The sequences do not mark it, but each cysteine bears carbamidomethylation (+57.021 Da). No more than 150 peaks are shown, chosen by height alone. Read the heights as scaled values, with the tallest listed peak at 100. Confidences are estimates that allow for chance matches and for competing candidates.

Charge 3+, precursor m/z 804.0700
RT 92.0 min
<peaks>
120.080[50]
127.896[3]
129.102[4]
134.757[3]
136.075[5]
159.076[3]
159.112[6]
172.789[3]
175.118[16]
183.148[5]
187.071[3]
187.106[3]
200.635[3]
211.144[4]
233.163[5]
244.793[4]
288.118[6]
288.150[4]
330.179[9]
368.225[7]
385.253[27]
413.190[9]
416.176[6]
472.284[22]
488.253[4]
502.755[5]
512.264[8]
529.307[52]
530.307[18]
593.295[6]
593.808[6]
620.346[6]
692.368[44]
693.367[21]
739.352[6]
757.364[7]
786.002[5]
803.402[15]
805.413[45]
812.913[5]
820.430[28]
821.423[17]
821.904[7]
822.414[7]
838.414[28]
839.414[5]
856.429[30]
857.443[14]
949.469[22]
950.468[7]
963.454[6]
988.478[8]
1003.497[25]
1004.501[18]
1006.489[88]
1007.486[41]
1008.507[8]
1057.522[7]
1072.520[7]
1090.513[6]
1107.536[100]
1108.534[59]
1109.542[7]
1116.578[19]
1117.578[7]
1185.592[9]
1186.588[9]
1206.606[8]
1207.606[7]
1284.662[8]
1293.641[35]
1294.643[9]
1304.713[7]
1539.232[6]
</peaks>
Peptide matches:
* FQHVGTSVFLSVTGEQYGSPIR with an M+1 precursor - fairly confident
Modifications: none; Molecular formula: C109H165N29O33; Intensity explained: 81%; Bond coverage: 16 of 21; Species: Homo sapiens; Measured neutral mass: 2409.188 Da (M+1 peak)
Fragment assignments:
- 175.118: y1 +R
- 385.253: y3 +PI
- 472.284: y4 +S
- 529.307: y5 +G
- 692.368: y6 +Y
- 820.430: y7 +Q
- 949.469: y8 +E
- 1006.489: y9 +G
- 1107.536: y10 +T
- 1206.606: y11 +V
- 1293.641: y12 +S
- 413.190: b3 +FQH
- 512.264: b4 +V
- 757.364: b7 +GTS
- 856.429: b8 +V
- 1003.497: b9 +F
- 1116.578: b10 +L
- 368.225: y3-NH3
- 988.478: y9-H2O
- 1090.513: y10-NH3
- 739.352: b7-H2O
- 838.414: b8-H2O
- 1185.592: b11-H2O
- 1186.588: b11-NH3
- 593.295: b11-H2O²⁺
- 1284.662: b12-H2O
- 159.076: GT internal
- 159.112: SV-CO internal
- 183.148: PI-CO internal
- 187.071: GE internal
- 187.106: SV internal
- 211.144: PI internal
- 288.118: TGE internal
- 416.176: TGEQ internal
- 120.080: Imm-F
- 136.075: Imm-Y
- 530.307: y5 iso1
- 693.367: y6 iso1
- 839.414: b8-H2O iso1
- 950.468: y8 iso1
- 1004.501: b9 iso1
- 1007.486: y9 iso1
- 1108.534: y10 iso1
- 1109.542: y10 iso2
- 1117.578: b10 iso1
- 1207.606: y11 iso1
- 1294.643: y12 iso1

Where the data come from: Sample source (organism): Homo sapiens. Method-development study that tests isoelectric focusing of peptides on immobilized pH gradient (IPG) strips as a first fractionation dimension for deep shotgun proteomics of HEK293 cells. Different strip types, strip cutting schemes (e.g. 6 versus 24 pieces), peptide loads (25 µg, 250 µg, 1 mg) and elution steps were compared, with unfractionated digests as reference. Sample conditions: run type: fraction series; strain: HEK293; material: cells; dose: 1 mg peptide; fraction: 04. Protease: trypsin. The fragmentation method was HCD.